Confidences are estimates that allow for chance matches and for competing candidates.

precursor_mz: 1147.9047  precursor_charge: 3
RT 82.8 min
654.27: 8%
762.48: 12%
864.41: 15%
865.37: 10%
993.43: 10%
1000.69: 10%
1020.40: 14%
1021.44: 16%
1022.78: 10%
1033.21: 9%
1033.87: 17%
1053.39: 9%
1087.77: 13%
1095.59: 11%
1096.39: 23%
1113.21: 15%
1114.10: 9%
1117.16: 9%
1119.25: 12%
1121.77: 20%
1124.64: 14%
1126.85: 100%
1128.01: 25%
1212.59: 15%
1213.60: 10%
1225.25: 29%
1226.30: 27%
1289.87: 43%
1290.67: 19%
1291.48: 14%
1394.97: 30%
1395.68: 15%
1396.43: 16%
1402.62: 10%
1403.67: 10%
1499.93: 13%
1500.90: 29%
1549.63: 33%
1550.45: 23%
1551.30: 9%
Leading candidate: VLALYNQHNPGASASPC[Carbamidomethyl]C[Carbamidomethyl]VPQALEPLPIVYY
How sure: 90%
Could also be: none found
Modifications: carbamidomethylation on C17 and carbamidomethylation on C18 | Precursor mass error: +0.7 ppm | Explained intensity: 33% | Cleavages seen: 8 of 30
Fragment assignments:
m/z 654.27: y5
m/z 864.41: y7
m/z 993.43: y8
m/z 1402.62: y12
m/z 1053.39: b9
m/z 762.48: b15^2+
m/z 1020.40: b19^2+
m/z 1225.25: b23^2+
m/z 1289.87: b24^2+
m/z 1394.97: b26^2+
m/z 1499.93: b28^2+
m/z 1549.63: b29^2+
m/z 865.37: y7 iso1
m/z 1403.67: y12 iso1

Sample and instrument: The peptides come from proteins digested with trypsin. Fragmented using CID. Fragment m/z values are accurate only to about 0.5.